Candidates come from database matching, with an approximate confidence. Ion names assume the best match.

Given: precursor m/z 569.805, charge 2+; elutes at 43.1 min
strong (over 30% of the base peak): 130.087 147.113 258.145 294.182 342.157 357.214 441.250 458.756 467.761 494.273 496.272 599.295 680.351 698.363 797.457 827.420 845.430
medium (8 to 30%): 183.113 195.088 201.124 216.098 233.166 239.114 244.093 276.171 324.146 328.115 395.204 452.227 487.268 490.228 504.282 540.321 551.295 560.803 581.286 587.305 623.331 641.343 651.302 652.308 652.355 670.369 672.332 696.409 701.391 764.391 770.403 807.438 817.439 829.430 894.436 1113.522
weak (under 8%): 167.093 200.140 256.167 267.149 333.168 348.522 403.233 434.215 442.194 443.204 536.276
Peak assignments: y1 +K at 147.113, y2 +F at 294.182, y3 +F at 441.250, y4 +V at 540.321, y5 +K[Formyl] at 696.409, y6 +T at 797.457, y7++ +H at 467.761, y8++ +G at 496.272, b3 +FGH at 342.157, b4 +T at 443.204, b5 +K[Formyl] at 599.295, b6 +V at 698.363, b7 +F at 845.430, y1-NH3 at 130.087, y2-H2O at 276.171, y7-H2O++ at 458.756, y8-H2O++ at 487.268, b3-H2O at 324.146, b5-H2O at 581.286, b6-H2O at 680.351, b7-H2O at 827.420, a6 at 670.369, a7 at 817.439, precursor-H2O++ at 560.803, internal GH-CO at 167.093, internal GH at 195.088, internal HT at 239.114, internal K[Formyl]V at 256.167, internal TK[Formyl] at 258.145, internal TK[Formyl]V at 357.214, internal HTK[Formyl] at 395.204, internal K[Formyl]VF at 403.233, internal GHTK[Formyl] at 452.227, internal HTK[Formyl]V at 494.273, internal TK[Formyl]VF at 504.282
Matches:
#1 FGHTK[Formyl]VFFK - 90%
Mods: formylation on K5
Formula: C57H79N13O12
Monoisotopic mass: 1137.5971 Da
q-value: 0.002
Neutral mass: 1137.595 Da
Stretches of unproven order: none

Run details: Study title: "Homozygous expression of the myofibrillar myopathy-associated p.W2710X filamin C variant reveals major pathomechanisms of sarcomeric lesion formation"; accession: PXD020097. The sample material stems from Mus musculus. Conditions of this sample: material: soleus muscle fiber sarcoplasm, laser-microdissected; extract: tryptic digest. Proteins were cut into peptides with trypsin. For these measurements the instrument was Q Exactive.